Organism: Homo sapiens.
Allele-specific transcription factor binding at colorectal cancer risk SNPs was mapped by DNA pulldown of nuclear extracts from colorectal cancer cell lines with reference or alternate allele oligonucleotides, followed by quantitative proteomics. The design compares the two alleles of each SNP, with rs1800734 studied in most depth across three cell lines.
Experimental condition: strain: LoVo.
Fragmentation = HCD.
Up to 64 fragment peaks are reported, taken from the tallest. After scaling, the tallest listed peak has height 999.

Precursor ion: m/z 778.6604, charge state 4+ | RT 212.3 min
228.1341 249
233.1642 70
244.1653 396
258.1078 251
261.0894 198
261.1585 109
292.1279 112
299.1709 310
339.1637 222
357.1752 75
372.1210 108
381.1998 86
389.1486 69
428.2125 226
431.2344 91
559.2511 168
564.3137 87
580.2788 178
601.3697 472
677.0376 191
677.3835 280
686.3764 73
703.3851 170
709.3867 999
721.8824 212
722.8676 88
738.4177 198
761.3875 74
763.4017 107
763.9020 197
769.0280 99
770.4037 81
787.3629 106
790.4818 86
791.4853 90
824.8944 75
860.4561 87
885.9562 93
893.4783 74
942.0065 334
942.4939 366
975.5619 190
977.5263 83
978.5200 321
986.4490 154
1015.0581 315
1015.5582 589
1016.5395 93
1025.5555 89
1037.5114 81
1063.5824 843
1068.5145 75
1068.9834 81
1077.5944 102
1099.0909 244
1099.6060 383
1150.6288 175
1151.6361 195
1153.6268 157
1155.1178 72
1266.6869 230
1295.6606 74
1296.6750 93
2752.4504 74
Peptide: GLQEMEVQAPPGTTIGHVLQTWHPFLPK [highly likely, 90%]
Mods: none
Molecular formula: C143H219N37O39S
Bonds covered: 13 of 27
From protein: Phospholipid scramblase 3 (PLSCR3, Q9NRY6)
Residues: 166-193
Order taken from the database: G1-Q3, E6-V7, P11-V18, T21-W22, P24-L26, P27-K28
Labelled peaks: 244.17 (y2 +PK), 601.37 (y5 +PFL), 738.42 (y6 +H), 1025.56 (y8 +TW), 1153.63 (y9 +Q), 1266.69 (y10 +L), 1015.06 (y18++), 677.04 (y18+++), 1063.58 (y19++ +P), 709.39 (y19+++), 1099.09 (y20++ +A), 299.17 (b3 +GLQ), 428.21 (b4 +E), 559.25 (b5 +M), 787.36 (b7 +EV), 986.45 (b9 +QA), 1295.66 (b24-H2O++), 228.13 (VQ internal), 233.16 (FL-CO internal), 258.11 (QE internal), 261.09 (EM internal), 261.16 (FL internal), 339.16 (EVQ-H2O internal), 357.18 (EVQ internal), 389.15 (QEM internal), 1015.56 (y18++ iso1)